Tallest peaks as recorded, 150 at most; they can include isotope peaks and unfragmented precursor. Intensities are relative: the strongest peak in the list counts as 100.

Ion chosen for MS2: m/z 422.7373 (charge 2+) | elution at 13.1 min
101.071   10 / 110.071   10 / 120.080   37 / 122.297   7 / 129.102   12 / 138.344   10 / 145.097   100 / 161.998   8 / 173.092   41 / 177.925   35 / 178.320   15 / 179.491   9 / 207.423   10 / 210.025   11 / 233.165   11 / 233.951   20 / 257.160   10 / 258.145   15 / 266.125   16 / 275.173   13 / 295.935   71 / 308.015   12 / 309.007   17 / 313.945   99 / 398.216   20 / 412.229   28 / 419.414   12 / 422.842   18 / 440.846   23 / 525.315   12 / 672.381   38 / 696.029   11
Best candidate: TAFIHQK
Posterior probability: 98%
Modified residues: none
Molecular formula: C39H61N11O10
Calculated mass: 843.4603 Da
Mass error: -0.3 ppm
Order not shown by the fragments: T1-A2, Q6-K7
Annotated peaks:
* 145.097 = a2
* 173.092 = b2
* 672.381 = y5
* 120.080 = imm(F)
* 412.229 = y3
* 398.216 = int FIH
* 258.145 = y2-NH3
* 275.173 = y2
* 525.315 = y4
* 129.102 = y1-H2O
* 110.071 = imm(H)
* 101.071 = imm(Q)
* 257.160 = y2-H2O

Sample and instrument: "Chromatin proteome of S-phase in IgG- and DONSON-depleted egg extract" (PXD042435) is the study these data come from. Sample organism: Xenopus laevis. Sample conditions: material: egg extract replicating chromatin; fraction: band 08. Digestion was done with trypsin. Note that the instrument was Orbitrap Fusion Lumos.